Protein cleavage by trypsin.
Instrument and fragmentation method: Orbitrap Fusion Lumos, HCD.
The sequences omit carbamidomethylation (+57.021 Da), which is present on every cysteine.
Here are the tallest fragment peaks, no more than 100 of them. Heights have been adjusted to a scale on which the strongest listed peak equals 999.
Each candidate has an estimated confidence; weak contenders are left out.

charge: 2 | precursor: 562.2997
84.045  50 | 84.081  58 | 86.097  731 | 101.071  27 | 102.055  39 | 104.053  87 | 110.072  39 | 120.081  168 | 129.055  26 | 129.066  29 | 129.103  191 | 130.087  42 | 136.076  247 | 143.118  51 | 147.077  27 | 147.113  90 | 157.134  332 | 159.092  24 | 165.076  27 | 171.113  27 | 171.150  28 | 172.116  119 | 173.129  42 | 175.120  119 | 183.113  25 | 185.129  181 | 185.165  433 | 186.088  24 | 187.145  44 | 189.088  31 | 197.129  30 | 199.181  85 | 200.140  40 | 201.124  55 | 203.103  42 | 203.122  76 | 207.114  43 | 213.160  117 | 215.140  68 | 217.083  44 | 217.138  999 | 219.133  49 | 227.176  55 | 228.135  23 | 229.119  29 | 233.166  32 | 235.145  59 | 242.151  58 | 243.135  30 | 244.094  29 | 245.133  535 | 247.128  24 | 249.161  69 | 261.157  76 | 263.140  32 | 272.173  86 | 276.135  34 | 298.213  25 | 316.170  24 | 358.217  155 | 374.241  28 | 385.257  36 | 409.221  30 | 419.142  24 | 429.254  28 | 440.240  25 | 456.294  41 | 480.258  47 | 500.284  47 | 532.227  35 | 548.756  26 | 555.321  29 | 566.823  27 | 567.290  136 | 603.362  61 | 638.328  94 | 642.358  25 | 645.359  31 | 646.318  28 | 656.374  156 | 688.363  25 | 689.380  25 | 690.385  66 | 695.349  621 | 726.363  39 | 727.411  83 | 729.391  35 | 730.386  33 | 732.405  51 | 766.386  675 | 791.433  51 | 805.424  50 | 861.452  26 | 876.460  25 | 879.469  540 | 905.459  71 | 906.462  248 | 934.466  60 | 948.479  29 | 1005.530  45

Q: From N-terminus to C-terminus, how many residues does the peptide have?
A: The peptide has 11 residues.

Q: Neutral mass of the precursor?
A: From (m/z − 1.00728) × 2 we get 1122.585 Da.

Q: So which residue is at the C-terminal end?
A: It is arginine (R).

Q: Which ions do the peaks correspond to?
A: {"175.120": "y1+", "409.221": "y3+", "480.258": "y4+", "567.290": "y5+", "638.328": "y6+", "695.349": "y7+", "766.386": "y8+", "879.469": "y9+", "440.240": "y9++", "245.133": "b2+", "358.217": "b3+", "429.254": "b4+", "217.138": "a2+", "101.071": "internal AG-CO", "129.066": "internal AG", "157.134": "internal IA-CO", "185.129": "internal IA", "199.181": "internal II-CO", "227.176": "internal II", "242.151": "internal IAG", "298.213": "internal IIA", "86.097": "L/I immonium", "104.053": "M immonium", "136.076": "Y immonium"}

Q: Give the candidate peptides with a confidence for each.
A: MIIAGASAYAR - secure, 99%

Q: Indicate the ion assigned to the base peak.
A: m/z 217.138: a2+, the first 2 residues (MI), charge 1+, minus CO.

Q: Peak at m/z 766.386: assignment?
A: m/z 766.386 is identified as y8+, representing the last 8 residues (AGASAYAR), charge 1+.

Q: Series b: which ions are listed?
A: b2, b3 and b4.

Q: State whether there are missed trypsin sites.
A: Missed sites: 0.